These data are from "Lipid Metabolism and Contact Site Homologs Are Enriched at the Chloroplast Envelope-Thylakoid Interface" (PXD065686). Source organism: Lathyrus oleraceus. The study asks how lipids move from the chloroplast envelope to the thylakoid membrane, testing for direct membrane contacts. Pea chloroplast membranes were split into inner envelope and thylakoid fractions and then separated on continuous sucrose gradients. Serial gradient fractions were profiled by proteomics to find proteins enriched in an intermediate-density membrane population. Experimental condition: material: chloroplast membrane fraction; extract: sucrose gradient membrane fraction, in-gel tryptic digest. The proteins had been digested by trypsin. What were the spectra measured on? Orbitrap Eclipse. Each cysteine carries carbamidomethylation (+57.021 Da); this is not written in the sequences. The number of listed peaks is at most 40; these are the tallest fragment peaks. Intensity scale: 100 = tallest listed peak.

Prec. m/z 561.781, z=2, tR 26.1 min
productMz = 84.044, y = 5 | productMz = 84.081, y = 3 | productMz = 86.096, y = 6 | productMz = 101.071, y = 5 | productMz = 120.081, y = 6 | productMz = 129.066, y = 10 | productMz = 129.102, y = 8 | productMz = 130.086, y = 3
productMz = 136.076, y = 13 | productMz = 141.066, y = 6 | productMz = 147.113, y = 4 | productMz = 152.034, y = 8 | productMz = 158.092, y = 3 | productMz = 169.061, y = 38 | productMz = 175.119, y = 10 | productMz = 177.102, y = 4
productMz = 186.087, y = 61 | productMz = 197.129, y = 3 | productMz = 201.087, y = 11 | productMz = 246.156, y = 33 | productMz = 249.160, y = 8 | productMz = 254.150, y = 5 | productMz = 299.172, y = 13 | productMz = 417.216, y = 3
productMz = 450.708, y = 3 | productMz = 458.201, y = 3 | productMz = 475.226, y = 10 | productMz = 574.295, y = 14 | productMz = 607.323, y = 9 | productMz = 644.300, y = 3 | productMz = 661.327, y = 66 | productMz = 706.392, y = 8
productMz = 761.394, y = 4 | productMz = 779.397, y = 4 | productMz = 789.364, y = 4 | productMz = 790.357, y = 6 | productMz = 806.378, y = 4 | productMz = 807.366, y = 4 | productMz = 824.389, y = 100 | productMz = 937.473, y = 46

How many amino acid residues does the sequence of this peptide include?
A total of 10 residues.

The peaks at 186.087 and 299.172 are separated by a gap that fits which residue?
The observed gap, 113.085, agrees with the residue mass of leucine or isoleucine (L/I), 113.084.

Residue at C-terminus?
Arginine, R.

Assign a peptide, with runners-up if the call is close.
{"GQIYSVNDAR": 0.99}

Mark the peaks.
- 175.12: y1
- 246.16: y2
- 475.23: y4
- 574.30: y5
- 661.33: y6
- 824.39: y7
- 937.47: y8
- 186.09: b2
- 299.17: b3
- 458.20: y4-NH3
- 644.30: y6-NH3
- 806.38: y7-H2O
- 807.37: y7-NH3
- 169.06: b2-NH3
- 158.09: a2
- 84.04: immonium Q-NH3
- 86.10: immonium L/I
- 101.07: immonium Q
- 136.08: immonium Y

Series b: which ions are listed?
b2 and b3.

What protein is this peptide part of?
fructose-bisphosphatase (KIW84_072609, A0A9D4VLF1, Pisum sativum), residues 294 to 303.